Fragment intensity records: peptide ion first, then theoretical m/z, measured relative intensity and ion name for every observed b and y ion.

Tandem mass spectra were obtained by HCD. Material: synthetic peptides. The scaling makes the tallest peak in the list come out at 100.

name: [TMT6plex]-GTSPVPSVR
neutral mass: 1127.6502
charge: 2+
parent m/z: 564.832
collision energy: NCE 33
175.119 -- 96.00 y1
274.187 -- 6.00 y2
287.192 -- 16.00 b1
361.219 -- 1.00 y3
388.239 -- 14.00 b2
458.272 -- 17.00 y4
475.271 -- 30.00 b3
557.341 -- 2.00 y5
572.324 -- 2.00 b4
654.393 -- 21.00 y6
671.393 -- 100.00 b5
741.425 -- 13.00 y7
855.477 -- 16.00 b7
954.546 -- 18.01 b8

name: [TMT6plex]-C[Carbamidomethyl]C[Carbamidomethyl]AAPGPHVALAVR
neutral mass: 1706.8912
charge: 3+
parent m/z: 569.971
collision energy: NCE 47
175.119 -- 68.02 y1
274.187 -- 8.00 y2
345.224 -- 11.00 y3
383.240 -- 8.00 y7(2+)
390.201 -- 48.00 b1
458.309 -- 13.00 y4
529.346 -- 60.01 y5
540.749 -- 13.00 b8(2+)
550.232 -- 91.99 b2
621.269 -- 100.00 b3
625.802 -- 2.00 b10(2+)
628.414 -- 50.00 y6
692.306 -- 97.02 b4
765.473 -- 20.00 y7
789.359 -- 4.00 b5
846.380 -- 48.00 b6
862.526 -- 7.00 y8
919.547 -- 7.00 y9
1016.600 -- 9.00 y10

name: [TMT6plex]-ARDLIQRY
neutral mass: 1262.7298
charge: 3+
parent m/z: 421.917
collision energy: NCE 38
182.081 -- 12.82 y1
229.158 -- 25.63 b2(2+)
286.671 -- 100.00 b3(2+)
290.166 -- 1.28 y4(2+)
301.207 -- 25.63 b1
338.182 -- 12.82 y2
343.213 -- 35.89 b4(2+)
399.755 -- 39.75 b5(2+)
457.308 -- 1.28 b2
463.785 -- 42.31 b6(2+)
466.241 -- 66.65 y3
482.272 -- 2.56 y7(2+)
572.335 -- 2.56 b3
579.325 -- 41.02 y4
685.419 -- 2.56 b4
692.409 -- 19.23 y5
798.503 -- 2.56 b5
807.436 -- 7.69 y6

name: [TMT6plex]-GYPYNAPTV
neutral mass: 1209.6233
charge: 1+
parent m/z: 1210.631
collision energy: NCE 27
287.192 -- 3.00 b1
316.187 -- 5.00 y3
387.224 -- 2.00 y4
450.255 -- 35.01 b2
547.308 -- 3.00 b3
710.371 -- 15.00 b4
761.383 -- 23.00 y7
824.414 -- 43.99 b5
895.451 -- 100.00 b6
924.446 -- 5.00 y8
992.504 -- 2.00 b7
1093.552 -- 7.00 b8

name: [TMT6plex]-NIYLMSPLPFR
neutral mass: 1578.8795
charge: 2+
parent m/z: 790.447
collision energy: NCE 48
175.119 -- 38.99 y1
322.187 -- 3.00 y2
344.213 -- 100.00 b1
419.240 -- 16.00 y3
457.297 -- 52.00 b2
532.324 -- 2.00 y4
620.361 -- 49.00 b3
629.377 -- 6.00 y5
716.409 -- 5.00 y6
733.445 -- 27.00 b4
847.449 -- 2.00 y7
864.485 -- 6.00 b5
951.517 -- 3.00 b6
960.534 -- 2.00 y8
1123.597 -- 2.00 y9

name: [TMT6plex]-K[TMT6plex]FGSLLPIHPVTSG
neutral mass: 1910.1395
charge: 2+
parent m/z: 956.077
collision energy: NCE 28
264.119 -- 6.00 y3
363.187 -- 1.00 y4
460.240 -- 40.99 y5
587.428 -- 6.00 b1
597.299 -- 15.00 y6
601.389 -- 7.00 b7(2+)
657.931 -- 33.01 b8(2+)
726.461 -- 100.00 b9(2+)
734.497 -- 2.00 b2
774.987 -- 7.00 b10(2+)
791.518 -- 2.00 b3
807.436 -- 18.99 y8
824.521 -- 37.99 b11(2+)
875.045 -- 16.00 b12(2+)
878.550 -- 3.00 b4
918.561 -- 13.00 b13(2+)
920.520 -- 2.00 y9
991.634 -- 7.00 b5
1104.718 -- 32.01 b6
1314.855 -- 22.00 b8
1324.726 -- 2.00 y13
1451.914 -- 21.00 b9

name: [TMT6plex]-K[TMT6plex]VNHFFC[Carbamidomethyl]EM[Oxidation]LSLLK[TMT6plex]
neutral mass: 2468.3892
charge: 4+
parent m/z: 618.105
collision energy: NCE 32
245.184 -- 2.00 y2(2+)
301.726 -- 1.00 y3(2+)
362.227 -- 3.00 b5(3+)
376.276 -- 58.98 y1
400.773 -- 1.00 b3(2+)
411.250 -- 5.00 b6(3+)
464.593 -- 11.00 b7(3+)
469.303 -- 15.00 b4(2+)
489.360 -- 87.01 y2
507.608 -- 54.00 b8(3+)
542.837 -- 18.99 b5(2+)
556.619 -- 100.00 b9(3+)
557.293 -- 29.00 y11(3+)
594.314 -- 6.00 b10(3+)
602.444 -- 45.00 y3
616.371 -- 27.00 b6(2+)
623.325 -- 12.00 b11(3+)
689.476 -- 54.00 y4
696.387 -- 14.00 b7(2+)
760.908 -- 45.00 b8(2+)
800.539 -- 1.00 b3
802.560 -- 12.00 y5
834.426 -- 37.01 b9(2+)
835.436 -- 11.00 y11(2+)
890.968 -- 5.00 b10(2+)
934.484 -- 6.00 b11(2+)
937.598 -- 1.00 b4

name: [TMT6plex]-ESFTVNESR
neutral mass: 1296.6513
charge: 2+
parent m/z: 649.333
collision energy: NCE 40
175.119 -- 14.00 y1
262.151 -- 54.98 y2
359.213 -- 52.00 b1
391.194 -- 4.00 y3
446.245 -- 48.00 b2
505.237 -- 5.00 y4
593.313 -- 100.00 b3
604.305 -- 4.00 y5
705.353 -- 7.00 y6
852.421 -- 7.00 y7
907.472 -- 12.00 b6
939.453 -- 25.00 y8

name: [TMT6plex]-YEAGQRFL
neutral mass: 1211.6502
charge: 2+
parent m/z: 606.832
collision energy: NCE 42
132.102 -- 13.00 y1
279.170 -- 27.00 y2
393.234 -- 49.00 b1
435.271 -- 11.00 y3
467.751 -- 43.99 b6(2+)
522.276 -- 100.00 b2
541.285 -- 7.00 b7(2+)
563.330 -- 3.00 y4
593.313 -- 68.99 b3
620.352 -- 11.00 y5
650.335 -- 66.99 b4
691.389 -- 50.00 y6
778.393 -- 37.99 b5
820.431 -- 20.00 y7

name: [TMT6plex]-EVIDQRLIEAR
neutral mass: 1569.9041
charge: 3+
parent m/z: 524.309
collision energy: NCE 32
175.119 -- 6.00 y1
246.156 -- 24.00 y2
359.213 -- 6.00 b1
375.199 -- 3.00 y3
443.267 -- 100.00 y7(2+)
458.281 -- 9.00 b2
485.780 -- 2.00 b6(2+)
488.283 -- 4.00 y4
542.322 -- 1.00 b7(2+)
571.365 -- 6.00 b3
598.864 -- 2.00 b8(2+)
601.367 -- 6.00 y5
606.857 -- 1.00 y10(2+)
663.385 -- 10.00 b9(2+)
686.392 -- 60.01 b4
698.904 -- 2.00 b10(2+)

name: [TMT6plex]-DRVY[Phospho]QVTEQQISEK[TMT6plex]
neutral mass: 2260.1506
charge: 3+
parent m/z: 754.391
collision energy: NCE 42
251.153 -- 15.00 b2(2+)
296.679 -- 1.00 y3(2+)
300.687 -- 6.00 b3(2+)
345.197 -- 13.00 b1
376.276 -- 81.01 y1
422.202 -- 21.00 b4(2+)
486.231 -- 58.01 b5(2+)
501.298 -- 8.00 b2
505.318 -- 28.00 y2
535.765 -- 27.00 b6(2+)
586.289 -- 13.00 b7(2+)
592.350 -- 100.00 y3
600.367 -- 3.00 b3
650.810 -- 17.00 b8(2+)
705.434 -- 34.01 y4
714.840 -- 16.00 b9(2+)
778.869 -- 3.00 b10(2+)
833.493 -- 8.00 y5
843.396 -- 3.00 b4
961.552 -- 3.00 y6
971.455 -- 7.00 b5
1070.523 -- 4.00 b6
1090.594 -- 2.00 y7
1171.571 -- 2.00 b7
1191.642 -- 1.00 y8
1300.614 -- 5.00 b8
1428.672 -- 2.00 b9

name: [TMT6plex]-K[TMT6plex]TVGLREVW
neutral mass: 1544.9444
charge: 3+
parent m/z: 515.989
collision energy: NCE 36
205.097 -- 88.87 y1
294.218 -- 33.33 b1(2+)
304.166 -- 11.11 y2
344.742 -- 44.43 b2(2+)
394.276 -- 40.75 b3(2+)
422.786 -- 96.29 b4(2+)
479.328 -- 100.00 b5(2+)
557.379 -- 14.82 b6(2+)
621.900 -- 14.82 b7(2+)
671.435 -- 14.82 b8(2+)
759.415 -- 92.58 y6
858.483 -- 48.14 y7
959.531 -- 96.29 y8

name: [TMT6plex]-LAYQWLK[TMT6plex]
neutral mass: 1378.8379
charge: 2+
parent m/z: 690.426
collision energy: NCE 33
343.254 -- 96.00 b1
376.276 -- 100.00 y1
414.291 -- 83.98 b2
489.360 -- 52.98 y2
577.355 -- 54.98 b3
675.439 -- 75.98 y3
705.413 -- 81.01 b4
803.498 -- 41.99 y4
891.493 -- 34.01 b5
966.561 -- 48.00 y5
1004.577 -- 26.00 b6
1037.598 -- 56.01 y6

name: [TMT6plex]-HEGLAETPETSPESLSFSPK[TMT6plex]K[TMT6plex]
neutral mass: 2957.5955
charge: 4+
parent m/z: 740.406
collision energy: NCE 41
248.639 -- 9.00 b2(2+)
277.150 -- 43.99 b3(2+)
333.692 -- 52.98 b4(2+)
367.229 -- 45.00 b1
369.211 -- 37.01 b5(2+)
376.276 -- 37.99 y1
415.797 -- 35.01 y3(2+)
433.732 -- 22.00 b6(2+)
459.313 -- 36.01 y4(2+)
484.256 -- 12.00 b7(2+)
496.272 -- 37.01 b2
532.847 -- 27.00 y5(2+)
553.293 -- 74.02 b3
576.363 -- 54.00 y6(2+)
597.304 -- 5.00 b9(2+)
632.905 -- 29.00 y7(2+)
666.377 -- 87.01 b4
676.421 -- 58.01 y8(2+)
733.534 -- 6.00 y2
737.414 -- 64.99 b5
740.942 -- 25.00 y9(2+)
789.469 -- 100.00 y10(2+)
830.586 -- 50.98 y3
832.985 -- 24.00 y11(2+)
866.457 -- 71.00 b6
883.509 -- 10.00 y12(2+)
917.618 -- 36.01 y4
948.030 -- 4.00 y13(2+)
967.505 -- 29.00 b7
1064.687 -- 14.00 y5
1151.719 -- 24.00 y6
1351.835 -- 5.00 y8